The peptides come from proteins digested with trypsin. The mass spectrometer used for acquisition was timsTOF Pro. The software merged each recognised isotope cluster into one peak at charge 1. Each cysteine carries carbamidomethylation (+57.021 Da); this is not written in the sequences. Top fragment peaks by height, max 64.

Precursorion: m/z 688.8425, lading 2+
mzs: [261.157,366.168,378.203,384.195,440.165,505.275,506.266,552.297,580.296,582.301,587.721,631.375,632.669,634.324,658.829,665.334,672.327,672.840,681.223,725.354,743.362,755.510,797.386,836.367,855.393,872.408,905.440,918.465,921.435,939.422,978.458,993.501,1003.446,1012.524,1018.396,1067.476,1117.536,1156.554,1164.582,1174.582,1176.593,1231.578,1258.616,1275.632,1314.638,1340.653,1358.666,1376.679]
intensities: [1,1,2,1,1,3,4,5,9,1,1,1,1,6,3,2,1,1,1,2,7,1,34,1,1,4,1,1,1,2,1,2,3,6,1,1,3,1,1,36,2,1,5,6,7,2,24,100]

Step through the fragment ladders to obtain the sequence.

With a charge of 2+, the precursor at m/z 688.8425 amounts to 1375.670 Da as a neutral molecule.

y series, C-terminal end first, starting from the mass of water plus a proton (19.018):
y2 261.157: +242.139 = a gap that could be E + L/I, or K + N
y4 505.275: +244.118 = a gap that could be F + P, or L/I + M
y5 634.324: +129.049 = E
y6 797.386: +163.062 = Y
y? 1174.582: +377.196 = an open gap
y? 1275.632: +101.050 = T
From the last y ion to the intact peptide (MH+): 101.05 = T

Take a proton (1.007) as the start and read the b series from the N-terminus:
b? 366.168: +365.161 = an open gap
b? 580.296: +214.128 = a gap that could be L/I + T
b? 743.362: +163.066 = Y
b? 872.408: +129.046 = E
b? 1003.446: +131.038 = M
Remainder from the last b ion to MH+ minus water: 355.22 = an open gap

Joining the ladders at b 366.168 and y 1174.582: 163.07 = Y
Joining the ladders at b 1003.446 and y 261.157: 113.08 = L/I

Partial sequence: TTY(214.128 Da)YEML(242.139 Da). Mass does not tell L from I, so L stands for either.

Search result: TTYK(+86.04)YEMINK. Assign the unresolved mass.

214.128 Da is K(+86.04), whose residues add up to 214.132.
242.139 Da is NK, whose residues add up to 242.138.
Calculated mass 1375.669 Da; observed 1375.670 Da.

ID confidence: 0.90
Peaks accounted for:
| m/z | ion |
|---|---|
| 261.157 | y2 |
| 366.168 | b3 |
| 378.203 | internal YK(+86.04) |
| 505.275 | y4 |
| 506.266 | y7^2+ |
| 580.296 | b4 |
| 634.324 | y5 |
| 725.354 | b5-H2O |
| 743.362 | b5 |
| 797.386 | y6 |
| 872.408 | b6 |
| 993.501 | y7-H2O |
| 1003.446 | b7 |
| 1174.582 | y8 |
| 1258.616 | y9-NH3 |
| 1275.632 | y9 |
| 1376.679 | precursor |